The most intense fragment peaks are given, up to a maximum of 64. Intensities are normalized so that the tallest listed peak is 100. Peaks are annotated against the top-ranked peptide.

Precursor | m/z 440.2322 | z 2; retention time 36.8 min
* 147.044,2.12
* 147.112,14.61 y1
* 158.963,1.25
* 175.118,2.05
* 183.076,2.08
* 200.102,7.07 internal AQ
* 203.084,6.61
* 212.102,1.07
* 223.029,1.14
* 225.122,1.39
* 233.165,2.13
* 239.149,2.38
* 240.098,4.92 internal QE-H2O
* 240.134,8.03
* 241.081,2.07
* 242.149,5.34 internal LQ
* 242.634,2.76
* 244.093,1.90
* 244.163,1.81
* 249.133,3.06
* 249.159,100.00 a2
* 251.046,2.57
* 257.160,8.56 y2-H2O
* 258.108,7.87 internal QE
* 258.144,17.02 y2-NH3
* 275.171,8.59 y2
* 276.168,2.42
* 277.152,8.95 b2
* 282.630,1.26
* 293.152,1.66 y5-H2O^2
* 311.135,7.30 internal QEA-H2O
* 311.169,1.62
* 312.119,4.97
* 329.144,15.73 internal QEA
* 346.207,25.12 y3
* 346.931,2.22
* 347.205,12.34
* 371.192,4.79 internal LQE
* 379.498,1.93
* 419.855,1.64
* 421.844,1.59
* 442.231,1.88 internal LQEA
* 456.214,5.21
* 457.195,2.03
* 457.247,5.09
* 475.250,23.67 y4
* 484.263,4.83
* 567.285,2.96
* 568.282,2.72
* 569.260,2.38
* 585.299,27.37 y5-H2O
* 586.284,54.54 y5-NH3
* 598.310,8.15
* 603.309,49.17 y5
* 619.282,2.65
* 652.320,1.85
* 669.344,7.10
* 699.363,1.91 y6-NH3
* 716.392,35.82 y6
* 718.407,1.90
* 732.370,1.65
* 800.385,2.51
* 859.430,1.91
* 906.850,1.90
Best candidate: YLQEAQK [99%]
Modified residues: none
Monoisotopic mass: 878.4498 Da
Precursor error: +0.1 ppm
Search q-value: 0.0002
Protein match: D-glycero-beta-D-manno-heptose 1-phosphate adenylyltransferase (B9G79_03045, A0A1Z3N568)
Location: 41-47
Taxon: Bdellovibrio bacteriovorus
Neutral mass: 878.450 Da
Residues whose order the peaks leave open: none

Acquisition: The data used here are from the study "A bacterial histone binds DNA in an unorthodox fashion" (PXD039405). Sample details: organism: Bdellovibrio bacteriovorus; material: cells; extract: whole cell extract; method: Q Exactive, HCD, 120 min gradient. The protease used was trypsin. Spectra were acquired by HCD fragmentation.